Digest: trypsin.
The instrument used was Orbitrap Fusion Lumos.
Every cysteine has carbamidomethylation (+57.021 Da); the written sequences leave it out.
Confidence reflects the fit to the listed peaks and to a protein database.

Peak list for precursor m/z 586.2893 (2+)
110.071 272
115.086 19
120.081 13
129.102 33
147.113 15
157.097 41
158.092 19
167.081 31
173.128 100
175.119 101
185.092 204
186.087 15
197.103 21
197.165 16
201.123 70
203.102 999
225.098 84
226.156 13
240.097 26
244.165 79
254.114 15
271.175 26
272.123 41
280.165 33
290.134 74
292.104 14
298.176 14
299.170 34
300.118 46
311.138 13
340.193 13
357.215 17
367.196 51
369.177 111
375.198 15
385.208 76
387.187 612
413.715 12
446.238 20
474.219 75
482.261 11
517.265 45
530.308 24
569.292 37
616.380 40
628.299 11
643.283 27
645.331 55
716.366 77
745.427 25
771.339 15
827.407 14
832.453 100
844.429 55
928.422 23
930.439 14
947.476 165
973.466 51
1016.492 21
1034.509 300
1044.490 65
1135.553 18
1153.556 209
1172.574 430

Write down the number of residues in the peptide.
The peptide is 11 residues long.

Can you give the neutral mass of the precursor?
Neutral mass: 1170.564 Da; formula: (m/z − 1.00728) × 2.

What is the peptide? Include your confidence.
1. HSDSEVASLAR [secure, 99%]

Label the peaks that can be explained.
imm(H) 110.071 | y1-NH3 158.092 | y1 175.119 | a2 197.103 | b2 225.098 | SEVA internal 387.187 | y6 616.380 | y7 745.427 | y8 832.453 | y9 947.476 | y10-H2O 1016.492 | y10 1034.509

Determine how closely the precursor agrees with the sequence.
We calculate m/z 586.2887, so the error is +1.0 ppm.

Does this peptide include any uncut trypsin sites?
Zero missed sites.